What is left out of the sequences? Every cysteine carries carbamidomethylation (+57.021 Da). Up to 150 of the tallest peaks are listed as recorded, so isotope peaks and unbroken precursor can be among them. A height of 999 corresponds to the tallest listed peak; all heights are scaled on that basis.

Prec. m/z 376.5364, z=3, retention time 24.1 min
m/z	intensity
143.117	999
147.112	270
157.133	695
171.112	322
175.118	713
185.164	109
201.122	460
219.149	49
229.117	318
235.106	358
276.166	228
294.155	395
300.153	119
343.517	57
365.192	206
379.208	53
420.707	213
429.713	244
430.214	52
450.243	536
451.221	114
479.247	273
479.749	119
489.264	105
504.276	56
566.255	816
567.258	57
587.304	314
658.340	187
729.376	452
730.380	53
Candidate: AVVEAAHAFGR
Match probability: 99%
Mods: none | Chemical formula: C50H78N16O14 | Precursor mass error: -0.9 ppm | Cleavages seen: 8 of 10 | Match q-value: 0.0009 | Measured neutral mass: 1126.587 Da | Residues whose order the peaks leave open: A1-V2, F9-G10
Fragment matches: [(175.118, "y(1)"), (379.208, "y(3)"), (450.243, "y(4)"), (587.304, "y(5)"), (294.155, "y(5)^2+"), (658.340, "y(6)"), (729.376, "y(7)"), (365.192, "y(7)^2+"), (429.713, "y(8)^2+"), (479.247, "y(9)^2+"), (171.112, "b(2)"), (420.707, "y(8)-H2O^2+"), (143.117, "a(2)"), (201.122, "internal VE-CO"), (229.117, "internal VE"), (300.153, "internal VEA"), (430.214, "y(8)^2+ isotope"), (479.749, "y(9)^2+ isotope"), (730.380, "y(7) isotope")]

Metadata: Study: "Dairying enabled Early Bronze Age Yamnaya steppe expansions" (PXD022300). Proteins were subjected to digestion with trypsin. Mass spectrometer used: Q Exactive HF.